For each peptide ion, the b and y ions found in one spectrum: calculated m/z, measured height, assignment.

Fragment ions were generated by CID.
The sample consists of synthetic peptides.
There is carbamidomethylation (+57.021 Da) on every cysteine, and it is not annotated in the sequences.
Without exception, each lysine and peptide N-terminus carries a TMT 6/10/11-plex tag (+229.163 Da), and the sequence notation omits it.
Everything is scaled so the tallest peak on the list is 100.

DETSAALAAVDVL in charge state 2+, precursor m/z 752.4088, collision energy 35
445.266 14 y4
516.303 29 y5
587.340 43 y6
733.357 29 b5
804.394 29 b6
917.478 100 b7
988.515 100 b8
1059.552 57 b9
1158.620 29 b10
1273.647 29 b11

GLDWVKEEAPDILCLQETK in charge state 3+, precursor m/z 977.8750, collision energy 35
376.276 10 y1
400.276 3 b2
477.323 14 y2
515.303 28 b3
579.358 9 b6²⁺
606.366 12 y3
643.879 6 b7²⁺
701.382 5 b4
708.400 52 b8²⁺
723.397 3 y10²⁺
734.425 13 y4
743.919 28 b9²⁺
758.916 1 y11²⁺
792.445 3 b10²⁺
800.450 6 b5
847.509 14 y5
849.959 100 b11²⁺
887.958 1 y13²⁺
906.501 30 b12²⁺
963.043 19 b13²⁺
1007.539 17 y6
1043.058 10 b14²⁺
1066.587 10 y14²⁺
1099.600 10 b15²⁺
1116.121 2 y15²⁺
1120.623 12 y7
1157.708 1 b6
1163.630 16 b16²⁺
1209.161 46 y16²⁺
1228.151 15 b17²⁺
1233.707 21 y8
1266.675 3 y17²⁺
1278.675 5 b18²⁺
1286.751 3 b7
1323.217 1 y18²⁺
1348.734 3 y9
1415.793 4 b8
1445.787 20 y10
1486.831 9 b9
1516.824 7 y11
1645.867 3 y12
1774.909 2 y13
1925.078 1 b13

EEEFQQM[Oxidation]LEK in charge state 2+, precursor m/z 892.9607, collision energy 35
359.213 34 b1
376.276 85 y1
488.255 55 b2
505.318 42 y2
617.298 100 b3
618.402 76 y3
764.366 57 b4
765.438 33 y4
892.425 27 b5
893.496 17 y5
1020.484 78 b6
1021.555 48 y6
1167.519 25 b7
1168.623 51 y7
1280.603 23 b8
1297.666 26 y8
1409.646 48 b9
1426.708 17 y9

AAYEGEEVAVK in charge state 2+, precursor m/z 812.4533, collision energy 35
301.207 23 b1
372.244 31 b2
376.276 100 y1
452.271 1 y6²⁺
475.344 42 y2
535.308 29 b3
545.303 5 y8²⁺
546.381 63 y3
626.835 2 y9²⁺
645.450 43 y4
662.353 4 y10²⁺
664.350 63 b4
721.372 13 b5
774.492 31 y5
850.414 34 b6
903.535 9 y6
960.556 65 y7
979.457 64 b7
1078.525 50 b8
1089.599 29 y8
1149.562 58 b9
1248.631 57 b10
1252.662 23 y9
1323.699 20 y10

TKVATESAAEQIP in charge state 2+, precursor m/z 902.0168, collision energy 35
544.839 1 b6²⁺
623.874 2 b8²⁺
659.393 3 b9²⁺
723.914 11 b10²⁺
787.943 89 b11²⁺
844.405 100 y8
1088.672 1 b6
1317.778 1 b9
1446.820 1 b10

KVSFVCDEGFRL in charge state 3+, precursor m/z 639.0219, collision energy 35
294.218 7 b1²⁺
343.752 9 b2²⁺
387.268 11 b3²⁺
460.802 22 b4²⁺
492.293 18 y4
510.336 20 b5²⁺
571.769 9 y9²⁺
587.428 7 b1
590.352 11 b6²⁺
615.285 2 y10²⁺
621.336 62 y5
647.865 100 b7²⁺
686.497 2 b2
712.386 18 b8²⁺
736.362 4 y6
740.897 11 b9²⁺
814.431 11 b10²⁺
892.482 4 b11²⁺
896.393 11 y7
995.461 7 y8
1019.665 2 b5
1142.530 4 y9
1229.562 4 y10

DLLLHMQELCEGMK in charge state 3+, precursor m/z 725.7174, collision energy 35
345.197 3 b1
347.194 2 y4²⁺
376.276 19 y1
411.258 23 b5²⁺
427.209 1 y5²⁺
458.281 3 b2
476.778 12 b6²⁺
507.316 12 y2
540.807 19 b7²⁺
564.338 45 y3
571.365 14 b3
605.329 100 b8²⁺
612.302 1 y8²⁺
661.871 57 b9²⁺
677.822 3 y9²⁺
684.449 41 b4
693.380 34 y4
741.886 15 b10²⁺
746.351 5 y10²⁺
806.407 31 b11²⁺
821.508 22 b5
834.918 30 b12²⁺
853.411 47 y5
900.438 8 b13²⁺
915.978 2 y13²⁺
952.549 9 b6
966.495 22 y6
1080.607 2 b7
1095.538 12 y7
1209.650 2 b8
1223.596 6 y8
1322.734 2 b9
1354.637 3 y9

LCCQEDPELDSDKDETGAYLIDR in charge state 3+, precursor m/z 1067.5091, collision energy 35
343.254 1 b1
375.711 1 y6²⁺
503.285 1 b2
516.314 2 y4
519.267 1 y9²⁺
663.316 1 b3
679.377 1 y5
750.414 1 y6
755.409 16 y11²⁺
791.374 3 b4
807.436 2 y7
812.923 2 y12²⁺
856.439 42 y13²⁺
908.484 5 y8
913.952 3 y14²⁺
920.417 6 b5
970.494 5 y15²⁺
1024.987 2 b13²⁺
1035.444 100 b6
1037.526 25 y9
1082.501 10 b14²⁺
1083.542 75 y17²⁺
1141.055 2 y18²⁺
1147.022 4 b15²⁺
1152.553 3 y10
1197.546 1 b16²⁺
1205.577 1 y19²⁺
1226.056 2 b17²⁺
1261.539 7 b8
1261.575 5 b18²⁺
1343.107 4 b19²⁺
1349.621 1 y21²⁺
1374.623 2 b9
1399.649 4 b20²⁺
1429.636 4 y22²⁺
1456.191 2 b21²⁺
1489.650 13 b10
1509.811 2 y11
1513.704 22 b22²⁺
1691.709 8 b12
1711.870 2 y13

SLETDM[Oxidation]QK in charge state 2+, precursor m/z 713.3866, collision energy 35
317.202 8 b1
376.276 11 y1
430.286 9 b2
504.334 6 y2
559.329 26 b3
651.370 40 y3
660.377 8 b4
766.397 4 y4
775.404 100 b5
867.444 14 y5
922.439 3 b6
996.487 6 y6
1050.497 4 b7
1109.571 5 y7

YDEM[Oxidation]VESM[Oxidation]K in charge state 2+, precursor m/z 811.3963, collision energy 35
508.260 100 b2
610.343 33 y3
637.303 33 b3
1012.449 33 b6
1114.532 33 y7